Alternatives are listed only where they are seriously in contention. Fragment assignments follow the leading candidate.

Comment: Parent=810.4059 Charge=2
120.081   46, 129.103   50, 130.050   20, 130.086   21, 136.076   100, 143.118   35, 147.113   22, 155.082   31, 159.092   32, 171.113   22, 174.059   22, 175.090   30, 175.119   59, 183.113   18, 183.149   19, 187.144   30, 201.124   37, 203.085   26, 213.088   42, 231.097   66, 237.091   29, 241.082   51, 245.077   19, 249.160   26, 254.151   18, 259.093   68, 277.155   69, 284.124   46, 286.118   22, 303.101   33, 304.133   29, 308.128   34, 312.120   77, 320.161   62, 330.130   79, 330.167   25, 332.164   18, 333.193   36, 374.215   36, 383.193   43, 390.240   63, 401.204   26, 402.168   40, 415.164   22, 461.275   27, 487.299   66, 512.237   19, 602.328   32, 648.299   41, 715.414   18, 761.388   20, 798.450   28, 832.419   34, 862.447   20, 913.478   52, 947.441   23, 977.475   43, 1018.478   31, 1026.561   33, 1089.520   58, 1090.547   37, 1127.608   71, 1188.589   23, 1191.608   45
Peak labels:
| m/z | ion |
|---|---|
| 175.12 | y1 |
| 231.10 | a2 |
| 241.08 | b2-H2O |
| 259.09 | b2 |
| 312.12 | b3-H2O |
| 330.13 | b3 |
| 330.17 | int(TLD) |
| 374.22 | y4 |
| 401.20 | int(EAVT) |
| 487.30 | y5 |
| 512.24 | b5-H2O |
| 602.33 | y6 |
| 715.41 | y7 |
| 798.45 | y8-CH4SO |
| 862.45 | y8 |
| 913.48 | y9-CH4SO |
| 977.48 | y9 |
| 1018.48 | b9 |
| 1026.56 | y10-CH4SO |
| 1127.61 | y11-CH4SO |
| 1191.61 | y11 |
Best candidate: EEAVTLDM(ox)LDLGAAR - high, 90%
Intensity explained: 39% | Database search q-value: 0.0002 | Source protein: ATP synthase F(1) complex subunit delta, mitochondrial (Atp5f1d, Q9D3D9) | Position in protein: 117-131 | Peptide ends: one end was not made by the enzyme | Order not shown by the fragments: T5-L6, G12-A14

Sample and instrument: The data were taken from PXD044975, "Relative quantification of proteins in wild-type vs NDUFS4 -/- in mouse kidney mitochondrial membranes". This sample is of Mus musculus origin. Experimental condition: material: kidney mitochondrial membranes; genotype: wild type; health: healthy; time: age 4-5 weeks. The peptides result from digestion with trypsin. Acquired on Q Exactive HF with HCD.